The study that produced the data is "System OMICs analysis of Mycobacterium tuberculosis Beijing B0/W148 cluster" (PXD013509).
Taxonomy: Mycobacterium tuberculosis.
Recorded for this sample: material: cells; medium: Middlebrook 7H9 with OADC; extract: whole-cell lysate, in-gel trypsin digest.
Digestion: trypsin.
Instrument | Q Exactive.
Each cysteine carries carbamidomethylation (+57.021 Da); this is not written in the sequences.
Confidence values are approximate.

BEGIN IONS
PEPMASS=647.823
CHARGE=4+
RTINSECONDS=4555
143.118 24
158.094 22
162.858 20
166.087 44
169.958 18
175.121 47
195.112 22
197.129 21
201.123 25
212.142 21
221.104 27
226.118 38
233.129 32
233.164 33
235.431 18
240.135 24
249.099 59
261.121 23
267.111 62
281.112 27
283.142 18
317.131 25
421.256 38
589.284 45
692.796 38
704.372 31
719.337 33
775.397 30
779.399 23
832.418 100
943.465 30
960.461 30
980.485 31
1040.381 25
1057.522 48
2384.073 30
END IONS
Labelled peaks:
y_1: 175.12
y_3: 421.26
y_6: 704.37
y_7: 775.40
y_8: 832.42
y_10: 1057.52
b_2: 267.11
y_1-NH3: 158.09
y_9-NH3: 943.47
b_2-H2O: 249.10
AGP internal: 226.12
PQG internal: 283.14
Proposed peptides:
1. EHPMHVGGLSLFEPPQGAGPEFVR	very likely, 90%
Molecular formula: C117H174N32O33S
Bond coverage: 7 of 23
Neutral mass: 2587.263 Da